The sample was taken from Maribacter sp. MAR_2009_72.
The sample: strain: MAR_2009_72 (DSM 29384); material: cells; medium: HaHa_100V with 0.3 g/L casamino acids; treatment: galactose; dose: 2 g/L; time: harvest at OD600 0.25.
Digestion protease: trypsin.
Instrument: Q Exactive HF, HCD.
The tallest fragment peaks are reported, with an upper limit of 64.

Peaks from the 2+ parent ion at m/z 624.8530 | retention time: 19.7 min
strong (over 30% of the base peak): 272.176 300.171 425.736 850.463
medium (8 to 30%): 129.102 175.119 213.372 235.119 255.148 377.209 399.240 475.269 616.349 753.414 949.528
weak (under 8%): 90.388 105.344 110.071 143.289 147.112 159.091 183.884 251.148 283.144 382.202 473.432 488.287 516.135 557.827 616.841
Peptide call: WLVPHQANKR
ID confidence: very high
Elemental formula: C57H89N19O13
Calculated mass: 1247.6887 Da
Explained intensity: 82%
Bonds covered: 6 of 9
Neutral mass: 1247.691 Da
Matched peaks: 110.07 -> imm. H; 159.09 -> imm. W; 175.12 -> y1; 235.12 -> int. PH; 272.18 -> a2; 300.17 -> b2; 377.21 -> y6++; 399.24 -> b3; 425.74 -> y7++; 475.27 -> y8++; 488.29 -> y4; 616.35 -> y5; 753.41 -> y6; 850.46 -> y7; 949.53 -> y8